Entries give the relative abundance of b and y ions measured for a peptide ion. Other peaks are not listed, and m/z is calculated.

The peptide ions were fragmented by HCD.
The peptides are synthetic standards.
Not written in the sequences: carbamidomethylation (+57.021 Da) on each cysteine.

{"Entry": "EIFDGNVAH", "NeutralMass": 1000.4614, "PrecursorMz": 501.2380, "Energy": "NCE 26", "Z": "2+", "mz": [156.08,227.11,243.13,306.64,326.18,380.17,390.20,436.72,440.23,497.25,505.23,612.27,759.34,872.43], "intensity": [20,19,24,1,7,43,1,2,5,55,2,73,100,1], "ion": ["y1","y2","b2","y6++","y3","y7++","b3","y8++","y4","y5","b4","y6","y7","y8"]}

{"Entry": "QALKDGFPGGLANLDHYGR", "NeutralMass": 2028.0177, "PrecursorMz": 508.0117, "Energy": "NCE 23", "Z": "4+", "mz": [175.12,200.10,232.14,266.63,313.19,324.15,380.70,395.20,423.88,429.23,437.71,472.91,473.23,486.25,529.77,532.26,558.28,572.95,586.79,610.65,613.33,634.33,635.32,647.29,760.40,794.88,874.42,945.45], "intensity": [1,1,1,2,1,1,3,2,100,1,1,1,8,2,3,3,9,1,27,6,1,3,51,3,11,1,1,1], "ion": ["y1","b2","y2","y4++","b3","y5++","b7++","y3","y12+++","b8++","y7++","y13+++","y8++","b10++","y9++","y4","y10++","y16+++","y11++","y17+++","b6","y18+++","y12++","y5","b7","y15++","y7","y8"]}

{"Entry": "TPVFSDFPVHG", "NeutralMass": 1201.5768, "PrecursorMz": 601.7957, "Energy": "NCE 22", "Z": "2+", "mz": [199.11,213.10,298.18,312.17,409.22,445.24,453.21,502.75,532.28,551.27,556.29,564.28,647.30,671.31,758.35,794.37,891.42,905.42,990.49,1004.48,1101.54], "intensity": [35,48,66,2,30,35,2,20,10,99,37,68,25,19,82,15,2,100,32,43,2], "ion": ["b2","y2","b3","y3","y4","b4","y8++","y9++","b5","y10++","y5","b10++","b6","y6","y7","b7","b8","y8","b9","y9","y10"]}

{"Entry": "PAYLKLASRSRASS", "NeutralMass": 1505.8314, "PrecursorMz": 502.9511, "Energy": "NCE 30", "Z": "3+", "mz": [106.05,169.10,193.08,332.16,411.21,445.24,467.76,531.80,588.35,669.88,705.40], "intensity": [3,24,2,8,2,2,8,25,34,100,89], "ion": ["y1","b2","y2","b3","y8++","b4","y9++","y10++","y11++","y12++","y13++"]}

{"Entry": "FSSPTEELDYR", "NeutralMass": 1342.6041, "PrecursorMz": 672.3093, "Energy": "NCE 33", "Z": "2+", "mz": [175.12,235.11,322.14,338.18,419.19,453.21,463.22,511.74,555.26,566.29,649.28,695.34,824.38,925.43,1022.48,1109.51,1196.54], "intensity": [8,9,1,100,1,12,1,45,9,17,1,29,33,41,59,25,15], "ion": ["y1","b2","b3","y2","b4","y3","y7++","y8++","y9++","y4","b6","y5","y6","y7","y8","y9","y10"]}

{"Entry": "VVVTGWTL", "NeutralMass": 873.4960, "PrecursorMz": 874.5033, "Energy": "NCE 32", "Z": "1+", "mz": [199.14,233.15,298.21,399.26,419.23,456.28,577.30,642.36,743.41], "intensity": [100,36,50,18,16,25,22,20,15], "ion": ["b2","y2","b3","b4","y3","b5","y5","b6","b7"]}

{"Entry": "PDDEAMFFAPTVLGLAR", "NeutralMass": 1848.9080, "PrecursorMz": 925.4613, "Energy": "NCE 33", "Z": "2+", "mz": [175.12,213.09,246.16,328.11,359.24,416.26,457.16,528.19,529.35,628.41,659.23,729.46,806.30,826.51,897.55,953.37,1044.62,1191.69,1322.73,1393.77,1522.81,1637.84,1752.86], "intensity": [9,14,4,52,1,8,39,56,8,3,21,3,10,100,77,4,93,86,51,20,5,3,3], "ion": ["y1","b2","y2","b3","y3","y4","b4","b5","y5","y6","b6","y7","b7","y8","y9","b8","y10","y11","y12","y13","y14","y15","y16"]}

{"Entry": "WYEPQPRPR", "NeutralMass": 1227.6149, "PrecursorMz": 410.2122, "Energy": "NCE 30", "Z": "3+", "mz": [175.12,263.17,272.17,327.20,350.15,375.72,440.24,521.78,525.33,653.38,750.44], "intensity": [5,5,6,3,1,100,25,81,12,1,9], "ion": ["y1","y4++","y2","y5++","b2","y6++","y7++","y8++","y4","y5","y6"]}

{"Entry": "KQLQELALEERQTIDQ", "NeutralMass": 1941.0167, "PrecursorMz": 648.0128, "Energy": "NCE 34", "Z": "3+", "mz": [147.08,257.16,262.10,314.18,370.24,370.72,375.19,406.24,498.30,627.35,669.87,733.90,740.43,760.39,784.43,811.47,840.97,889.44,898.48,924.55,1018.48,1053.59,1131.56,1182.64,1202.60], "intensity": [91,9,100,6,13,3,5,4,5,32,11,9,21,8,40,30,12,13,24,7,13,3,8,2,2], "ion": ["y1","b2","y2","b5++","b3","b6++","y3","b7++","b4","b5","b11++","b12++","b6","y6","b13++","b7","b14++","y7","b15++","b8","y8","b9","y9","b10","y10"]}